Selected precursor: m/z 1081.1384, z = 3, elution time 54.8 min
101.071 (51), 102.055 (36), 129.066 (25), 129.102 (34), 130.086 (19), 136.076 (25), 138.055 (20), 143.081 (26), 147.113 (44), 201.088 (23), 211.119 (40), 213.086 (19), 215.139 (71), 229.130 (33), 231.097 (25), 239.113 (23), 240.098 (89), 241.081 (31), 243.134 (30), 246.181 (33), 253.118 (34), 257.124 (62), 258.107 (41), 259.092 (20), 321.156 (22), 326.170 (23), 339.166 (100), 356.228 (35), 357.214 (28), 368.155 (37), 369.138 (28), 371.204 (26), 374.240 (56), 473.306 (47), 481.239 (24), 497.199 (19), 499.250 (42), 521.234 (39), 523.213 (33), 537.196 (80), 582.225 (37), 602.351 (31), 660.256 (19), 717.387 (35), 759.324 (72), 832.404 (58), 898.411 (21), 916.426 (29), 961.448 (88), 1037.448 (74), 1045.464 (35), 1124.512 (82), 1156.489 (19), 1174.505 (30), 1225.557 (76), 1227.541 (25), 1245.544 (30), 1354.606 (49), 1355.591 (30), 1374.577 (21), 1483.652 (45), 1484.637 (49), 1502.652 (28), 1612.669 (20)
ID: ELTEEDKAEEAEQQQEETYEDDEVQVK, 0.99
Modified residues: none
Calculated monoisotopic mass: 3240.3954 Da
Mass error: -0.6 ppm
Explained intensity: 62%
Backbone bonds with an ion: 17 of 26
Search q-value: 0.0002
From protein: Nucleolar protein 12 (vito, Q8SWS7)
Protein's organism: Drosophila melanogaster
Precursor neutral mass: 3240.393 Da
Peak annotations:
147.113	y1+
246.181	y2+
374.240	y3+
473.306	y4+
602.351	y5+
832.404	y7+
961.448	y8+
1124.512	y9+
1225.557	y10+
1354.606	y11+
1483.652	y12+
243.134	b2+
916.426	b8+
1045.464	b9+
1174.505	b10+
1245.544	b11+
1502.652	b13+
129.102	y1-H2O+
130.086	y1-NH3+
356.228	y3-H2O+
357.214	y3-NH3+
326.170	b3-H2O+
898.411	b8-H2O+
1227.541	b11-H2O+
1484.637	b13-H2O+
102.055	a1+
215.139	a2+
201.088	int. AE
213.086	int. TE-H2O
229.130	int. QQ-CO
231.097	int. TE
240.098	int. EQ-H2O
241.081	int. EE-H2O
257.124	int. QQ
258.107	int. EQ
259.092	int. EE
101.071	immonium Q
136.076	immonium Y

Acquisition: Sample: Drosophila melanogaster. Peptides were generated by digestion with trypsin. Instrument: Q Exactive; fragmentation: HCD.